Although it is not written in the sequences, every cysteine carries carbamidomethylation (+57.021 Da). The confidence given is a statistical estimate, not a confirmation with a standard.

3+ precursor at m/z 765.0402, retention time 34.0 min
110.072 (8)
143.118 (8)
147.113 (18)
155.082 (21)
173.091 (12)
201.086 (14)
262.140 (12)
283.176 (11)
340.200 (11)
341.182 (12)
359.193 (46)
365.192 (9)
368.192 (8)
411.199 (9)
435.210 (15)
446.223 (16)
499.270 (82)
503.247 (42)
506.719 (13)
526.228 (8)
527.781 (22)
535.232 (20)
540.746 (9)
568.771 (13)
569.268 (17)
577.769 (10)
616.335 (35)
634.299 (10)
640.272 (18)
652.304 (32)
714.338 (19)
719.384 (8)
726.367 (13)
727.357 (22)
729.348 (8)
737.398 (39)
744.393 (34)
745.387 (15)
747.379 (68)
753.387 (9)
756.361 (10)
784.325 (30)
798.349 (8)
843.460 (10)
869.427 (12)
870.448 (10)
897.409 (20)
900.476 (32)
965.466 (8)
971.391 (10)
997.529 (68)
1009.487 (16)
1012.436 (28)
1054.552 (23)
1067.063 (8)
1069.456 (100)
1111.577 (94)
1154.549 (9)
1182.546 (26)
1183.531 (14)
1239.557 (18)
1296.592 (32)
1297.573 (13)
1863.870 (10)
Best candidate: VSSHGGDSGLDGLGGPGVQLGSPDK
Confidence in the match: firm, 99%
Chemical formula: C95H153N29O37; Theoretical neutral mass: 2292.0982 Da; Matched intensity: 66%; Neutral mass: 2292.099 Da
Ions assigned: 110.07 imm. H, 147.11 y1, 155.08 int GP, 262.14 y2, 341.18 y3-H2O, 359.19 y3, 411.20 b4, 446.22 y4, 499.27 y10++, 503.25 y5, 506.72 b11++, 526.23 b12-H2O++, 527.78 y11++, 535.23 b12++, 616.34 y6, 640.27 b7, 727.36 y7-NH3, 744.39 y7, 784.33 b9, 843.46 y8, 897.41 b10, 900.48 y9, 997.53 y10, 1012.44 b11, 1054.55 y11, 1069.46 b12, 1111.58 y12, 1154.55 a13, 1182.55 b13, 1239.56 b14, 1296.59 b15

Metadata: Precursors were fragmented using HCD. The sample consists of synthetic peptides.